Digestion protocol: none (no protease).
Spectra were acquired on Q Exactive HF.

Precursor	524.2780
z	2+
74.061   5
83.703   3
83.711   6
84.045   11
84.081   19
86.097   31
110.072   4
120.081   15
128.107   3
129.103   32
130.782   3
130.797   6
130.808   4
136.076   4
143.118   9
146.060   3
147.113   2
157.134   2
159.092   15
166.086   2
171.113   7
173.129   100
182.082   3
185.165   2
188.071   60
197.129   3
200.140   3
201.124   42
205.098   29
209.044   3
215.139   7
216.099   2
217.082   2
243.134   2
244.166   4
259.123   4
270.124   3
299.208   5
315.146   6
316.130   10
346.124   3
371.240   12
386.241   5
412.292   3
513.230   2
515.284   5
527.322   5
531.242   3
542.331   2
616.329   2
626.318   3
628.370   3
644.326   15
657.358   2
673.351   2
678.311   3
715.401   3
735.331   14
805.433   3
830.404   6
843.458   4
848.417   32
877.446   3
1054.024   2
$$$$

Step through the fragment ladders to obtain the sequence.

Taking the precursor at m/z 524.2780 with its charge of 2+, we get a neutral mass of 1046.541 Da.

Starting from a proton (1.007), the b series reads from the N-terminus:
b2 171.113: +170.106 = a gap consistent with A + V, or G + L/I
b3 299.208: +128.095 = K
b4 412.292: +113.084 = L/I
b5 527.322: +115.030 = D
b6 628.370: +101.048 = T
b7 715.401: +87.031 = S
b8 843.458: +128.057 = Q
From: last b ion; to: whole peptide (MH+ - H2O); difference: 186.08 = W

These singly charged ions give only part of the sequence: <gap 170.106>KLDTSQW. I and L are not distinguished.

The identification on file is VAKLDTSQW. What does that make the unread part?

VA weighs 170.106, for the gap of 170.106.
Total: 1046.540 Da calculated, 1046.541 Da from the precursor.

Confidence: 99%
Assigned peaks:
ion	m/z
imm. L/I	86.097
y1	205.098
imm. K-NH3	84.081
imm. W	159.092
imm. Q-NH3	84.045
y2-NH3	316.130
a2	143.118
b2	171.113
y2-H2O	315.146
b3	299.208
imm. T	74.061
b5	527.322
b8	843.458
b7	715.401
b6	628.370
b4	412.292
y7	877.446